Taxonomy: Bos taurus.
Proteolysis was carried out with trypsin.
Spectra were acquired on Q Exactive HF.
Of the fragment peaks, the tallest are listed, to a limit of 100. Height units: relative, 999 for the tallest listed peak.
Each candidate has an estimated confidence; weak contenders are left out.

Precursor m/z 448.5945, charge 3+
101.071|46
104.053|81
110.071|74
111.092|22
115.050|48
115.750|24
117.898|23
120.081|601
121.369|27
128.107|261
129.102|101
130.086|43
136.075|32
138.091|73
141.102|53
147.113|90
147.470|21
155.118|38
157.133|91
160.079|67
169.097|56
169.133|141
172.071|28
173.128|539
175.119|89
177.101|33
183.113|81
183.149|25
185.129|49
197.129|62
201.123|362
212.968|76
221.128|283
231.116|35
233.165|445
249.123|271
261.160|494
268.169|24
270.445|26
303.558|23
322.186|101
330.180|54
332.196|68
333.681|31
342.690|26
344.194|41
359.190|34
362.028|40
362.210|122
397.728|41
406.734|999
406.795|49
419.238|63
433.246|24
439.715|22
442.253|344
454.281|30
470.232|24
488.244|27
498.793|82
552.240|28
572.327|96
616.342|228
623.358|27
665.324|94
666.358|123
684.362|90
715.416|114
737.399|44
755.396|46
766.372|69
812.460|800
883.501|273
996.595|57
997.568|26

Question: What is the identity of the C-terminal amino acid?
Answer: K (lysine).

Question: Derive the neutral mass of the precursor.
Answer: 1342.762 Da, the result of (m/z minus 1.00728) times 3.

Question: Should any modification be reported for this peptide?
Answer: No, none.

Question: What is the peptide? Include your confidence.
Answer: {"VTFLAPVTRPDK": 0.99}

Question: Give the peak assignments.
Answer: imm(F) (120.081); y1-H2O+ (129.102); y1-NH3+ (130.086); internal AP-CO (141.102); y1+ (147.113); internal LA-CO (157.133); internal AP (169.097); internal PV-CO (169.133); a2+ (173.128); b2-H2O+ (183.113); internal LA (185.129); internal PV (197.129); b2+ (201.123); internal TF-CO (221.128); internal FL-CO (233.165); internal TF (249.123); internal FL (261.160); b3-H2O+ (330.180); internal FLA (332.196); y3+ (359.190); y7-H2O++ (397.728); y7++ (406.734); y8-H2O++ (433.246); y8++ (442.253); internal TRPD (470.232); y9++ (498.793); y10++ (572.327); y5+ (616.342); internal PVTRPD (666.358); y6+ (715.416); y7+ (812.460); y8+ (883.501); y9+ (996.595)